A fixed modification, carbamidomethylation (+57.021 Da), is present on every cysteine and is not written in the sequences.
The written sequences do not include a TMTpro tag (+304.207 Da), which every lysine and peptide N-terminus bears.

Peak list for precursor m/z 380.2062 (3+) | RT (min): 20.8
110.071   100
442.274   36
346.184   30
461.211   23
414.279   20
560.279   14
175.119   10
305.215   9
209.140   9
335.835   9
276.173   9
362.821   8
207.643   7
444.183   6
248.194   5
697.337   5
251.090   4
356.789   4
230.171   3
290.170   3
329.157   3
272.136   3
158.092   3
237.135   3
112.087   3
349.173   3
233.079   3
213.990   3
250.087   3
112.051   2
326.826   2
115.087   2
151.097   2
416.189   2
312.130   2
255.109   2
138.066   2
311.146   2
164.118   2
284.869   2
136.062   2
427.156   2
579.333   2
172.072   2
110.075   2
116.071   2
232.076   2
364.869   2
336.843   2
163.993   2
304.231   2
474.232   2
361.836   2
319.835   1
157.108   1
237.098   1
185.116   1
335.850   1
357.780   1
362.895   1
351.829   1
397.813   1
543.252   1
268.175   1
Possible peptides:
#1 HHVN[Deamidated]GNR (prob. 99%)
Precursor error: +0.3 ppm | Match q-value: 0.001 | Protein: Mitochondrial peptide methionine sulfoxide reductase (MSRA, Q9UJ68) | Stretches of unproven order: G5-N6
Peak annotations: 110.07: Imm-H, 112.09: Imm-R-NH3, 157.11: y1-H2O, 158.09: y1-NH3, 172.07: internal-GN, 175.12: y1, 209.14: internal-HV-CO, 237.14: internal-HV, 272.14: y2-NH3, 290.17: b2(2+), 305.22: cleaved tag, 329.16: y3-NH3, 346.18: y3, 349.17: y6(2+), 414.28: a1, 442.27: b1, 444.18: y4-NH3, 461.21: y4, 474.23: b6-NH3(2+), 543.25: y5-NH3, 560.28: y5, 579.33: b2, 697.34: y6

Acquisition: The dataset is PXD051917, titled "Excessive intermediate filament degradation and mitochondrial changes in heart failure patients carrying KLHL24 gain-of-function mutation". Derived from Homo sapiens. Digest: trypsin. The spectra come from Orbitrap Exploris 480, and fragmentation was by HCD.